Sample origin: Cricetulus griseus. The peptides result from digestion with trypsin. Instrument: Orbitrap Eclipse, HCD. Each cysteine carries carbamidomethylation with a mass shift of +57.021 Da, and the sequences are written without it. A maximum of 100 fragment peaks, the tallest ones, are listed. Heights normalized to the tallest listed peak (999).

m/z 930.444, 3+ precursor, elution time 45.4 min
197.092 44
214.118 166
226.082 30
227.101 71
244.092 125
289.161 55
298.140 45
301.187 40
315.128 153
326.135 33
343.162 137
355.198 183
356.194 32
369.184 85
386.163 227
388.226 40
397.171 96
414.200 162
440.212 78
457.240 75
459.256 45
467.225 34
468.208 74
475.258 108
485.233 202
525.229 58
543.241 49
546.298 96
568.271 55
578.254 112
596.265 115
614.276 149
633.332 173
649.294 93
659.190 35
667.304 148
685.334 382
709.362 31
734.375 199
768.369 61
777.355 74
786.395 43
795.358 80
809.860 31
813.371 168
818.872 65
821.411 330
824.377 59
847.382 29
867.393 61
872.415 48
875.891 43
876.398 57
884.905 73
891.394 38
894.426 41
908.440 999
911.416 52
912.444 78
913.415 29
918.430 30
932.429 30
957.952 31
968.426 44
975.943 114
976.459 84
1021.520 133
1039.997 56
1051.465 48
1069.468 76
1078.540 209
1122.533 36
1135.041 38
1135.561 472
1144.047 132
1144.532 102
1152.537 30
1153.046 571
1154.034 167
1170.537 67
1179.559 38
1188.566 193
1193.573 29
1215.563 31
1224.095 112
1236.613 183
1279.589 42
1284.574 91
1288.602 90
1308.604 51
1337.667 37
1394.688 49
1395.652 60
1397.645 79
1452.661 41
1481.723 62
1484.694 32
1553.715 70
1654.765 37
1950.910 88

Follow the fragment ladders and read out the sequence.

The precursor sits at m/z 930.444 with charge 3+, so the neutral mass is 2788.310 Da.

Reading the y ions from the C-terminus, with water plus a proton (19.018) as the start:
y2 289.161: +270.143 = a gap, perhaps N + R
y3 388.226: +99.065 = V
y4 475.258: +87.032 = S
y5 546.298: +71.040 = A
y6 633.332: +87.034 = S
y7 734.375: +101.043 = T
y8 821.411: +87.036 = S
y9 908.440: +87.029 = S
y10 1021.520: +113.080 = L/I
y11 1078.540: +57.020 = G
y12 1135.561: +57.021 = G
y13 1236.613: +101.052 = T
y14 1337.667: +101.054 = T
y15 1394.688: +57.021 = G
y16 1481.723: +87.035 = S
y(n) 1950.910: +469.187 = an open gap
The last y ion falls 838.41 short of MH+, which corresponds to an open gap

b ladder (N-terminus first), start = proton (1.007):
b2 214.118: +213.111 = a gap, perhaps G + R, or N + V
b3 343.162: +129.044 = E
b4 414.200: +71.038 = A
b5 485.233: +71.033 = A
b(n) 1193.573: +708.340 = an open gap
b(n) 1308.604: +115.031 = D
b(n) 1395.652: +87.048 = S
b(n) 1452.661: +57.009 = G
b(n) 1553.715: +101.054 = T
b(n) 1654.765: +101.050 = T

Joining the ladders at b 485.233 and y 1950.910: 354.18 = an open gap
Joining the ladders at b 1193.573 and y 1950.910: 354.16 = an open gap

These steps get as far as [gap 213.111]EAA[gap 354.18][gap 354.16]DSGTTGGLSSTSASV[gap 270.143], leaving the gaps open. L stands for leucine or isoleucine, which have the same mass.

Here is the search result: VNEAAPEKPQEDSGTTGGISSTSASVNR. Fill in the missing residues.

213.111 = VN (calculated 213.111)
354.18 = PEK (calculated 354.190)
354.16 = PQE (calculated 354.154)
270.143 = NR (calculated 270.144)
Whole peptide: calculated 2788.311 Da, measured 2788.310.

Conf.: high, 99%
Assigned peaks:
| m/z | ion |
|---|---|
| 289.161 | y2 |
| 388.226 | y3 |
| 475.258 | y4 |
| 546.298 | y5 |
| 633.332 | y6 |
| 734.375 | y7 |
| 821.411 | y8 |
| 908.440 | y9 |
| 1021.520 | y10 |
| 1078.540 | y11 |
| 1135.561 | y12 |
| 1236.613 | y13 |
| 1337.667 | y14 |
| 1394.688 | y15 |
| 1481.723 | y16 |
| 1950.910 | y20 |
| 975.943 | y20++ |
| 1039.997 | y21++ |
| 1153.046 | y23++ |
| 1188.566 | y24++ |
| 1224.095 | y25++ |
| 1288.602 | y26++ |
| 214.118 | b2 |
| 343.162 | b3 |
| 414.200 | b4 |
| 485.233 | b5 |
| 1193.573 | b11 |
| 1308.604 | b12 |
| 1395.652 | b13 |
| 1452.661 | b14 |
| 1553.715 | b15 |
| 777.355 | b15++ |
| 1654.765 | b16 |
| 884.905 | b18++ |
| 1122.533 | b23++ |
| 918.430 | y19-H2O++ |
| 1144.047 | y23-H2O++ |
| 1144.532 | y23-NH3++ |
| 1179.559 | y24-H2O++ |
| 1215.563 | y25-NH3++ |
| 1279.589 | y26-H2O++ |
| 197.092 | b2-NH3 |
| 326.135 | b3-NH3 |
| 397.171 | b4-NH3 |
| 467.225 | b5-H2O |
| 468.208 | b5-NH3 |
| 818.872 | b16-H2O++ |
| 847.382 | b17-H2O++ |
| 875.891 | b18-H2O++ |
| 876.398 | b18-NH3++ |
| 932.429 | b19-H2O++ |
| 976.459 | b20-NH3++ |
| 457.240 | a5 |
| 226.082 | int(NE-H2O) |
| 227.101 | int(PE) |
| 244.092 | int(NE) |
| 298.140 | int(APE) |
| 315.128 | int(NEA) |
| 355.198 | int(PEK) |
| 386.163 | int(NEAA) |